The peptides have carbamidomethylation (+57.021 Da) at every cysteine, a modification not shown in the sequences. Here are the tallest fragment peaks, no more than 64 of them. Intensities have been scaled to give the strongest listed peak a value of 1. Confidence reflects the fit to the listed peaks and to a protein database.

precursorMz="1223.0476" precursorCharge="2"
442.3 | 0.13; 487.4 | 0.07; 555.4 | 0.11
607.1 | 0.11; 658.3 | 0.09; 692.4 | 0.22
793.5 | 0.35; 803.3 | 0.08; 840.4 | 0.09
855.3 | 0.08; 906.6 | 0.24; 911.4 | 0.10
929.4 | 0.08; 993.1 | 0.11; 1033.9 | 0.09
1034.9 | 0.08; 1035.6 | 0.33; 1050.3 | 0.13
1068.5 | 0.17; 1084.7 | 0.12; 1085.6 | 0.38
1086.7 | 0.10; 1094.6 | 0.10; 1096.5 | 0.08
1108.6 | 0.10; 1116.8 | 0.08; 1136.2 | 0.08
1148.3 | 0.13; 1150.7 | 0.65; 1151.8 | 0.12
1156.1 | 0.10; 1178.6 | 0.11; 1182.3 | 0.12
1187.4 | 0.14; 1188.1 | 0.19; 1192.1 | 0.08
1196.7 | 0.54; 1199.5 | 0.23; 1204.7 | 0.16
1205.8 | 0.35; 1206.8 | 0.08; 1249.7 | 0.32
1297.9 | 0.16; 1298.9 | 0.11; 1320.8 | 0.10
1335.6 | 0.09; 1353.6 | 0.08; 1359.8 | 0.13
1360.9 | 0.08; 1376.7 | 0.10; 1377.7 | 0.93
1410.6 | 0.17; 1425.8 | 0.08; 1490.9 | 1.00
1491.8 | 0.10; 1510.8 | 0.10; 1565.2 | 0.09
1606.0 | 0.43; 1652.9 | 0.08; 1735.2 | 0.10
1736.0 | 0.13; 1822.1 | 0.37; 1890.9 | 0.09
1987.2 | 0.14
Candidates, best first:
* CWNYSEDLGAVDELTHLCPR(+10): near certain
Chemical formula: C98[13C]6H155N25[15N]4O35S2 | Calculated mass: 2444.0764 Da | Mass error: +1.7 ppm | From protein: Isoleucine--tRNA ligase (ileS, A6QG93) | Protein positions: 889-908 | Protein's organism: Staphylococcus aureus | Observed mass: 2444.081 Da | Stretches of unproven order: C1-W2, S5-E6, C18-R20
Marked peaks: 442.3 (y3), 555.4 (y4), 692.4 (y5), 793.5 (y6), 803.3 (y14(2+)), 840.4 (b6), 906.6 (y7), 911.4 (y16(2+)), 993.1 (y17(2+)), 1035.6 (y8), 1050.3 (y18(2+)), 1068.5 (b8), 1108.6 (b9-NH3), 1150.7 (y9), 1151.8 (y9 iso1), 1178.6 (b10-H2O), 1196.7 (b10), 1249.7 (y10), 1320.8 (y11), 1359.8 (y12-H2O), 1360.9 (y12-H2O iso1), 1377.7 (y12), 1410.6 (b12), 1490.9 (y13), 1491.8 (y13 iso1), 1606.0 (y14), 1652.9 (b14), 1822.1 (y16), 1890.9 (b16)

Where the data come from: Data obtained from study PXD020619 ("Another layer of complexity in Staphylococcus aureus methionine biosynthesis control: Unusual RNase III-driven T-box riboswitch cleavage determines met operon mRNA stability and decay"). Origin (species): Staphylococcus aureus subsp. aureus str. Newman. The digest was prepared with trypsin. Fragmented using CID. Fragment m/z values are accurate only to about 0.5.